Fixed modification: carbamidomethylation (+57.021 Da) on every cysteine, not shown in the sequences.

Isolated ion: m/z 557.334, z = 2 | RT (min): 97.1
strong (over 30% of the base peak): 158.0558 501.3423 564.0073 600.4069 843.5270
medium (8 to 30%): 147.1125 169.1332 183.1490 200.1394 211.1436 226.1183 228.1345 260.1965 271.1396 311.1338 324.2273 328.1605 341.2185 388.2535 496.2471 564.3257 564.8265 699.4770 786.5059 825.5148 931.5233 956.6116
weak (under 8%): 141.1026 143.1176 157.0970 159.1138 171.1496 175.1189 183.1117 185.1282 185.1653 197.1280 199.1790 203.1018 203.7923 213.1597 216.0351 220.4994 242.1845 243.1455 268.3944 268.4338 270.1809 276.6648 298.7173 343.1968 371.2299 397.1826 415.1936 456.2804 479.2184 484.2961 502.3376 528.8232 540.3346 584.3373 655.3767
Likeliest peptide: [Carbamyl]-NLGSVVLQLK
Posterior probability: 0.99
Other possibilities: none close
Calculated mass: 1112.6554 Da
Intensity explained: 57%
Bond coverage: 9 of 9
Fragment assignments: 147.1125 (y(1)) | 260.1965 (y(2)) | 388.2535 (y(3)) | 501.3423 (y(4)) | 600.4069 (y(5)) | 699.4770 (y(6)) | 786.5059 (y(7)) | 843.5270 (y(8)) | 956.6116 (y(9)) | 158.0558 (b(1)) | 271.1396 (b(2)) | 328.1605 (b(3)) | 415.1936 (b(4)) | 242.1845 (y(2)-H2O) | 371.2299 (y(3)-NH3) | 825.5148 (y(8)-H2O) | 311.1338 (b(3)-NH3) | 397.1826 (b(4)-H2O) | 496.2471 (b(5)-H2O) | 243.1455 (a(2)) | 185.1653 (int VL-CO) | 213.1597 (int VL) | 341.2185 (int VLQ) | 343.1968 (int GSVV)

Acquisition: Origin (species): Homo sapiens. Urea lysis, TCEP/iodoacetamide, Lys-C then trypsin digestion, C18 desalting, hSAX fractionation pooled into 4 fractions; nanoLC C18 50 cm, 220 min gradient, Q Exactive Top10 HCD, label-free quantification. Conditions of this sample: strain: NB4; material: cells; medium: RPMI-1640; method: label-free nanoLC-MS/MS, Q Exactive, Top10 HCD. Precursors were fragmented using HCD.